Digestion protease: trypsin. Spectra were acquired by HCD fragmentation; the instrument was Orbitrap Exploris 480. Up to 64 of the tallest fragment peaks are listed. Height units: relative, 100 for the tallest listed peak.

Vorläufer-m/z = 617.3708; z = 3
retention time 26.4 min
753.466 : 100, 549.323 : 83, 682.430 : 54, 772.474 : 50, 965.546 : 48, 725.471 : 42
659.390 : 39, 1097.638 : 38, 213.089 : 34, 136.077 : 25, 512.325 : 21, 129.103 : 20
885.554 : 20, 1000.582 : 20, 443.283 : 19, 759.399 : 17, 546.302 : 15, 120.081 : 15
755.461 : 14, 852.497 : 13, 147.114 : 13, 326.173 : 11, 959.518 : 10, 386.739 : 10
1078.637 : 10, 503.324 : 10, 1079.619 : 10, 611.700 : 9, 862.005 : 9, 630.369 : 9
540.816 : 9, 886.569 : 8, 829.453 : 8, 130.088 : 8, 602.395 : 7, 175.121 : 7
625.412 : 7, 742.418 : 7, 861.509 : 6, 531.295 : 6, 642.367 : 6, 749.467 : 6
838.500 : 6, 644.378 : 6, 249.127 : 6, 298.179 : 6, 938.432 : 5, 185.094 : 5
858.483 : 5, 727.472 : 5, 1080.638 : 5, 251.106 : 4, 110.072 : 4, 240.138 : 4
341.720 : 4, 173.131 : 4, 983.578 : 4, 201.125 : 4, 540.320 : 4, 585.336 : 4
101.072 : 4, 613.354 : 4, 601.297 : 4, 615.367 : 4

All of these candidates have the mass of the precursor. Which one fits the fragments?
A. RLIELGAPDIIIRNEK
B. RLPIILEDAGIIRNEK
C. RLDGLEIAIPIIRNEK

Option A.

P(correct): 99%
Peak identities: 129.103 -> y1-H2O; 130.088 -> y1-NH3; 147.114 -> y1; 185.094 -> int(PD-CO); 213.089 -> int(PD); 326.173 -> int(PDI); 341.720 -> b6^2+; 386.739 -> y6^2+; 443.283 -> y7^2+; 512.325 -> b4; 540.320 -> y9-H2O^2+; 540.816 -> y9-NH3^2+; 546.302 -> y4; 549.323 -> y9^2+; 611.700 -> precursor-NH3^3+; 613.354 -> y11^2+; 625.412 -> b5; 642.367 -> y5-NH3; 659.390 -> y5; 682.430 -> b6; 725.471 -> a7; 753.466 -> b7; 772.474 -> y6; 838.500 -> y15-H2O^2+; 852.497 -> b15^2+; 885.554 -> y7; 965.546 -> b9; 1000.582 -> y8; 1078.637 -> b10; 1079.619 -> y9-H2O; 1097.638 -> y9